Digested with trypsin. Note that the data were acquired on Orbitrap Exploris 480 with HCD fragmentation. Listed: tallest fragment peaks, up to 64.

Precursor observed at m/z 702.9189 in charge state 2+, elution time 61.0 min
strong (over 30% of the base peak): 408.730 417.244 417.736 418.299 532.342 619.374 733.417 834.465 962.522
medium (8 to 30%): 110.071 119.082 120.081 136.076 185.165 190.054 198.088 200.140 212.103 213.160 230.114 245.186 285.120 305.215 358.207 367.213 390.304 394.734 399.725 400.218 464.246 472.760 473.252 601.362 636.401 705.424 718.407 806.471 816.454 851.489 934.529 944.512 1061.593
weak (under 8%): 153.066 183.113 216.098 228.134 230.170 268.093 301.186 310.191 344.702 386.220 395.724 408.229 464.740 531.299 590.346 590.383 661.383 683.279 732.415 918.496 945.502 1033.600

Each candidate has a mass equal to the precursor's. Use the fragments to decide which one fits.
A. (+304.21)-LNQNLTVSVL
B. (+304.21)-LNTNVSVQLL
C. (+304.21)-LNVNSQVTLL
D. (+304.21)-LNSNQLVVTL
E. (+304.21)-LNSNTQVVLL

Option E. b and y ion matches: 2 for A, 3 for B, 3 for C, 4 for D and 8 for E.

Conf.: very high, 99%
Marked peaks: b4 733.417; b2 532.342; b6 962.522; b1 418.299; b3 619.374; b5 834.465; y2 245.186; b5-H2O 816.454; internal TQ 230.114; internal VL-CO 185.165; whole tag 305.215; a6 934.529; b7 1061.593; b3-H2O 601.362; internal NT-H2O 198.088; a1 390.304; internal VL 213.160; internal QV-CO 200.140; a5 806.471; internal TQ-H2O 212.103; b6-H2O 944.512; a4 705.424; b6-NH3 945.502; a7 1033.600; internal NT 216.098; internal QV 228.134